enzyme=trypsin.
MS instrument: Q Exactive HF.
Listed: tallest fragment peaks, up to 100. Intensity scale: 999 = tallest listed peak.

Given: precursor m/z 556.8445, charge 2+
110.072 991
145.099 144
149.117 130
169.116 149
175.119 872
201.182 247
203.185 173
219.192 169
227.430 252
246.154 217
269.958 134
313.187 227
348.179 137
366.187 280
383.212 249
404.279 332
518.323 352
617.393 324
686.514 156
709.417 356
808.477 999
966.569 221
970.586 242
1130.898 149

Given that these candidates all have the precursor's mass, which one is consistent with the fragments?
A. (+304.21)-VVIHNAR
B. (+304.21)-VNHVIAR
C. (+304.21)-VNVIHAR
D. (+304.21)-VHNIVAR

C: (+304.21)-VNVIHAR. Matched b and y ions per candidate: 4 for A, 5 for B, 7 for C and 4 for D.

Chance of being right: 98%
Ion assignments:
- 110.072: Imm-H
- 175.119: y1
- 246.154: y2
- 366.187: y3-NH3
- 383.212: y3
- 404.279: b1
- 518.323: b2
- 617.393: b3
- 709.417: y6